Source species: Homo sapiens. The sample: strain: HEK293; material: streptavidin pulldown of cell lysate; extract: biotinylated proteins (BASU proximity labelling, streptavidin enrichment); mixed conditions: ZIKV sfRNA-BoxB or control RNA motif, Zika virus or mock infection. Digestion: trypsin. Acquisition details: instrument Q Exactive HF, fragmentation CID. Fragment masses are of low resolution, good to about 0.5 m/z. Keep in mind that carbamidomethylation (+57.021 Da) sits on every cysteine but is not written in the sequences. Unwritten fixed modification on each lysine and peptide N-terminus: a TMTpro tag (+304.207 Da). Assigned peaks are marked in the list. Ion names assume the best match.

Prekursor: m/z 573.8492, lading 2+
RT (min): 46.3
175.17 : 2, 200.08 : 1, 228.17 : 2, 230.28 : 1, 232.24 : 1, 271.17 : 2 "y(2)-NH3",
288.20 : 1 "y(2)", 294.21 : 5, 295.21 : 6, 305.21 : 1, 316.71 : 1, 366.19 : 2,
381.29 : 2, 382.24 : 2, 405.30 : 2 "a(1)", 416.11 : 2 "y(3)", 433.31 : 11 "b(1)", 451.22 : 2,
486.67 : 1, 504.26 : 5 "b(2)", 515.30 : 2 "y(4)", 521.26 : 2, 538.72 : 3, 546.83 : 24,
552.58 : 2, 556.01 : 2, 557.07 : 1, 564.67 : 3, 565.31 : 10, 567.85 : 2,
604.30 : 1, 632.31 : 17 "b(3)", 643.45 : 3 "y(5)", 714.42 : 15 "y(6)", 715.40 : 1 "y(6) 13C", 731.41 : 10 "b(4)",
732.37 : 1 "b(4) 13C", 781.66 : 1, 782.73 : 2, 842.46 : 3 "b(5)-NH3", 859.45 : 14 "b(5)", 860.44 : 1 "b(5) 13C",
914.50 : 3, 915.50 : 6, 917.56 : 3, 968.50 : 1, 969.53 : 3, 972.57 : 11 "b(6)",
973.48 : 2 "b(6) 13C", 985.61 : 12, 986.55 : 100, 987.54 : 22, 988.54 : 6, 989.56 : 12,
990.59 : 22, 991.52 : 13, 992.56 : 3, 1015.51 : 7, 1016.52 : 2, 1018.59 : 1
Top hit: QAQVQIR - very strong, 99%
Mods: only the fixed ones
Elemental formula: C43[13C]7H88N14[15N]2O14
Calculated monoisotopic mass: 1145.6841 Da
Backbone bonds with an ion: 6 of 6
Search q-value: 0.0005
From protein: Desmoglein-2 (DSG2, Q14126)
Precursor neutral mass: 1145.684 Da
Order not shown by the fragments: none